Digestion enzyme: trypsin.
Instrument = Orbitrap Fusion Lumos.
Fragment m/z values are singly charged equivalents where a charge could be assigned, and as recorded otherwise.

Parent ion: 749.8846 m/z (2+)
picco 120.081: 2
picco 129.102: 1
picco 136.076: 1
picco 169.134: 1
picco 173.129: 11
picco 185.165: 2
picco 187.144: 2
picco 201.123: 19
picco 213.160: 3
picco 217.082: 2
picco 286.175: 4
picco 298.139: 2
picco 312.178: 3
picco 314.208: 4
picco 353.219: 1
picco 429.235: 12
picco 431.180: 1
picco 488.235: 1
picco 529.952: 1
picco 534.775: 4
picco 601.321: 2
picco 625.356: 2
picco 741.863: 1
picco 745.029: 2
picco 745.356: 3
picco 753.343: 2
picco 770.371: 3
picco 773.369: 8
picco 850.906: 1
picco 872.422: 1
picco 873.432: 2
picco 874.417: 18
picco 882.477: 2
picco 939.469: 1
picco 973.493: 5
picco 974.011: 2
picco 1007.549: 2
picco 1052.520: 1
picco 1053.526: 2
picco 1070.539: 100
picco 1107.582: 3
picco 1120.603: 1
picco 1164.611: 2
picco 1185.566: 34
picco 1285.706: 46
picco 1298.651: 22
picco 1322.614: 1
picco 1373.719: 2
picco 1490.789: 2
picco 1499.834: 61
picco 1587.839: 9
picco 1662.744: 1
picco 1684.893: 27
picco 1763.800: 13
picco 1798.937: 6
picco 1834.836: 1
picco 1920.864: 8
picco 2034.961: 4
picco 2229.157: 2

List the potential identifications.
1) TVLDPVTGDLSDTR[Label:13C(6)15N(4)]: 99%

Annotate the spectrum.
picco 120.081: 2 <unassigned>
picco 129.102: 1 <unassigned>
picco 136.076: 1 <unassigned>
picco 169.134: 1 <unassigned>
picco 173.129: 11 <a_2>
picco 185.165: 2 <int VL-CO>
picco 187.144: 2 <unassigned>
picco 201.123: 19 <b_2>
picco 213.160: 3 <int VL>
picco 217.082: 2 <int DT>
picco 286.175: 4 <y_2>
picco 298.139: 2 <unassigned>
picco 312.178: 3 <unassigned>
picco 314.208: 4 <b_3>
picco 353.219: 1 <unassigned>
picco 429.235: 12 <b_4>
picco 431.180: 1 <int DLSD>
picco 488.235: 1 <y_4>
picco 529.952: 1 <unassigned>
picco 534.775: 4 <unassigned>
picco 601.321: 2 <y_5>
picco 625.356: 2 <b_6>
picco 741.863: 1 <unassigned>
picco 745.029: 2 <unassigned>
picco 745.356: 3 <unassigned>
picco 753.343: 2 <unassigned>
picco 770.371: 3 <unassigned>
picco 773.369: 8 <y_7>
picco 850.906: 1 <unassigned>
picco 872.422: 1 <unassigned>
picco 873.432: 2 <unassigned>
picco 874.417: 18 <y_8>
picco 882.477: 2 <unassigned>
picco 939.469: 1 <unassigned>
picco 973.493: 5 <y_9>
picco 974.011: 2 <unassigned>
picco 1007.549: 2 <unassigned>
picco 1052.520: 1 <y_10-H2O>
picco 1053.526: 2 <unassigned>
picco 1070.539: 100 <y_10>
picco 1107.582: 3 <unassigned>
picco 1120.603: 1 <unassigned>
picco 1164.611: 2 <unassigned>
picco 1185.566: 34 <y_11>
picco 1285.706: 46 <unassigned>
picco 1298.651: 22 <y_12>
picco 1322.614: 1 <unassigned>
picco 1373.719: 2 <unassigned>
picco 1490.789: 2 <unassigned>
picco 1499.834: 61 <unassigned>
picco 1587.839: 9 <unassigned>
picco 1662.744: 1 <unassigned>
picco 1684.893: 27 <unassigned>
picco 1763.800: 13 <unassigned>
picco 1798.937: 6 <unassigned>
picco 1834.836: 1 <unassigned>
picco 1920.864: 8 <unassigned>
picco 2034.961: 4 <unassigned>
picco 2229.157: 2 <unassigned>

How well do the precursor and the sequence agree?
m/z (calc) = 749.8848; error = -0.2 ppm.

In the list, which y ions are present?
y2, y4, y5, y7, y8, y9, y10, y11 and y12.

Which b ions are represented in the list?
b2, b3, b4 and b6.

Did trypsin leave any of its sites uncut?
It has none.